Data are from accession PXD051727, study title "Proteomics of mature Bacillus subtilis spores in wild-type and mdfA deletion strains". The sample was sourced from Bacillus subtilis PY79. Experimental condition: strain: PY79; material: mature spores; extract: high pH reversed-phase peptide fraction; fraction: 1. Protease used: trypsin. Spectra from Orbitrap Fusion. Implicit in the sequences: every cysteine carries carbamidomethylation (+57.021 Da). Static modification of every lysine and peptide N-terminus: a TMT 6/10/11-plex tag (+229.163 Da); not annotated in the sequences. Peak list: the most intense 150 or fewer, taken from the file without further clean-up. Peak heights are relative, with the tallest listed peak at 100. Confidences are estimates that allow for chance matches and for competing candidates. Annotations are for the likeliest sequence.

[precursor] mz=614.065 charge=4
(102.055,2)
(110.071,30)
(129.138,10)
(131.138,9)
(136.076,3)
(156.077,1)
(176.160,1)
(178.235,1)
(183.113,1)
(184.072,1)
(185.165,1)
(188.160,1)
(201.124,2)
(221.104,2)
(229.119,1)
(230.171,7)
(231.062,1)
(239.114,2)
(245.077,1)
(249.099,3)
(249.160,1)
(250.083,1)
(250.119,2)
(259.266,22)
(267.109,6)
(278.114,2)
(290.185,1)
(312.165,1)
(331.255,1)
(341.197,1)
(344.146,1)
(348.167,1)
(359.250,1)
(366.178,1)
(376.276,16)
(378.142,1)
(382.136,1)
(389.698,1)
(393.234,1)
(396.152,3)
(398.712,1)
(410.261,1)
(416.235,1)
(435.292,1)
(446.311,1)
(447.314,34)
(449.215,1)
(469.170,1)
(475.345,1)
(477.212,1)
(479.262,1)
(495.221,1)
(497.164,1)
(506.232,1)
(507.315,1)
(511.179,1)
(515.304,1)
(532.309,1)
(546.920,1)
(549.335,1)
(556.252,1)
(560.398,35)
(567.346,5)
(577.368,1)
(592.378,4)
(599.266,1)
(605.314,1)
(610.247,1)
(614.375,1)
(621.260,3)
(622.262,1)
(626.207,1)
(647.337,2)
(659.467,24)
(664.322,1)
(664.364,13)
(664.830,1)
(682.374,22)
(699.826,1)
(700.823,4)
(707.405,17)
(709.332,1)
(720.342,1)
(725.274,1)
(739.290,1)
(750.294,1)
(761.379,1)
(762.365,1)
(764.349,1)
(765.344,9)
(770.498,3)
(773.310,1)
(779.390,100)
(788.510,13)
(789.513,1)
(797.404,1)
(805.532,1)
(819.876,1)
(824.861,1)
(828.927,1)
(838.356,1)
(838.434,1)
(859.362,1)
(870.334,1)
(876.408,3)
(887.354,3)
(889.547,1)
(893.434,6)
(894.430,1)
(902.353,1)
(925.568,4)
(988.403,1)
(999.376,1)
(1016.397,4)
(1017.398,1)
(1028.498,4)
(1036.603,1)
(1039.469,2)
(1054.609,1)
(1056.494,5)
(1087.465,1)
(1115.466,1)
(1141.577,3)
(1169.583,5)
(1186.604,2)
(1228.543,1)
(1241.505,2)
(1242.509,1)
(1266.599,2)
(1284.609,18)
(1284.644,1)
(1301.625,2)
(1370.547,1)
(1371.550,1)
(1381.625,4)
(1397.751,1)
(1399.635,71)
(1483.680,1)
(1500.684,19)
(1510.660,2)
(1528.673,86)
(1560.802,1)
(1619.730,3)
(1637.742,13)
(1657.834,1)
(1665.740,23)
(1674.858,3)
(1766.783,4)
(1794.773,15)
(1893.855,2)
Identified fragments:
376.276	y1
447.314	y2
560.398	y3
659.467	y4
788.510	y5
925.568	y6
1054.609	y7
1397.751	y10
1560.802	y11
1674.858	y12
393.234	b1
549.335	b2
664.364	b3
779.390	b4
893.434	b5
1056.494	b6
1169.583	b7
1284.609	b8
1399.635	b9
1528.673	b10
1665.740	b11
1794.773	b12
1893.855	b13
359.250	y1-NH3
770.498	y5-H2O
1036.603	y7-H2O
1657.834	y12-NH3
828.927	y12-H2O²⁺
532.309	b2-NH3
647.337	b3-NH3
761.379	b4-H2O
762.365	b4-NH3
876.408	b5-NH3
1266.599	b8-H2O
1381.625	b9-H2O
1510.660	b10-H2O
824.861	b11-NH3²⁺
1028.498	a6
1500.684	a10
1637.742	a11
1766.783	a12
201.124	internal LD-CO
229.119	internal LD
231.062	internal DN[+0.9840]
239.114	internal EH-CO
245.077	internal DE
249.099	internal EH-H2O
250.119	internal NY-CO
267.109	internal EH
278.114	internal NY
344.146	internal LDD
348.167	internal HEV-H2O
366.178	internal HEV
378.142	internal EHE-H2O
382.136	internal DEH
396.152	internal EHE
479.262	internal HEVI
495.221	internal EHEV
497.164	internal DDEH
511.179	internal DEHE
102.055	immonium E
110.071	immonium H
136.076	immonium Y
230.171	whole tag
129.138	reporter ion
131.138	reporter ion
789.513	y5 iso1
894.430	b5 iso1
Rank 1: YRDN[+0.9840]NYLDDEHEVIAK, 0.98
Mods: deamidation on N4
Elemental formula: C102[13C]8H167N25[15N]2O36
Theoretical neutral mass: 2452.2276 Da
Matched intensity: 80%
Cleavages seen: 15 of 15
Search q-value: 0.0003
Protein: Spore coat protein E (cotE, P14016)
Position in protein: 91-106
Neutral mass: 2452.231 Da
Residues whose order the peaks leave open: none